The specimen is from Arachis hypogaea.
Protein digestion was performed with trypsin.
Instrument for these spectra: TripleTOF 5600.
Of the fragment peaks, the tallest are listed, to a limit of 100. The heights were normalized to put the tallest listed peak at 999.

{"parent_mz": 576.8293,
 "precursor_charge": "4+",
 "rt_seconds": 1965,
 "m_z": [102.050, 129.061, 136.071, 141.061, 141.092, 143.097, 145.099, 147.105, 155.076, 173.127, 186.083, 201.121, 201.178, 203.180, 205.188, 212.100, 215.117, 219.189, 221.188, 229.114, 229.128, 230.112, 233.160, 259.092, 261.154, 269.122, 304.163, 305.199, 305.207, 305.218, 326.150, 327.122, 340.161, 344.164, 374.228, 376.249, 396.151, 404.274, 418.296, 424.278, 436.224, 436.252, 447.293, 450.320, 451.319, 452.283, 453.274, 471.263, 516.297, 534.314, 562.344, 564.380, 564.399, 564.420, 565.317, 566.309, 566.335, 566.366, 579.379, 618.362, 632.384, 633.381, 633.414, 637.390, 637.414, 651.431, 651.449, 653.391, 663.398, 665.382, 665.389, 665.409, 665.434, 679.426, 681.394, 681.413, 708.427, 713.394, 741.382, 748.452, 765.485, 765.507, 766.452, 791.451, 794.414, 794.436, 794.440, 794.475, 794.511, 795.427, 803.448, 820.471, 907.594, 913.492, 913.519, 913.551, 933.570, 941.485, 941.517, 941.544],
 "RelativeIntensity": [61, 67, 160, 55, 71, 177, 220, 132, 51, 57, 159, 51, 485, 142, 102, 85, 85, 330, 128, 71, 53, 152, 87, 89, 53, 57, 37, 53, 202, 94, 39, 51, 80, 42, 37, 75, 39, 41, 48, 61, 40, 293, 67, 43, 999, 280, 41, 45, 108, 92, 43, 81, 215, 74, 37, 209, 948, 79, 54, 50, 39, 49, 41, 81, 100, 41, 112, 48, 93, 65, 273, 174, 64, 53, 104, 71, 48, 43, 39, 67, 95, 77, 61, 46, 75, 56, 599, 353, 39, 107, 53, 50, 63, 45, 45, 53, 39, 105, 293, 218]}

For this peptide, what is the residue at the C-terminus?
Lysine, i.e. K.

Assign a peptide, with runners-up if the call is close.
(itraq8)-FNVEFIAGGATQNSIK(itraq8)
Probability: 0.99
Other possibilities: none in contention

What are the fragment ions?
424.278 is a1 | 451.319 is y1 | 452.283 is b1 | 564.399 is y2 | 566.335 is b2 | 633.414 is y3-H2O | 637.390 is a3 | 651.431 is y3 | 665.389 is b3 | 748.452 is y4-NH3 | 765.485 is y4 | 794.436 is b4 | 941.517 is b5

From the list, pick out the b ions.
b1, b2, b3, b4 and b5.

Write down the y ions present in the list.
y1, y2, y3 and y4.

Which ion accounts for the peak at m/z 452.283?
m/z 452.283 = b1; the first residue (F), charge 1+.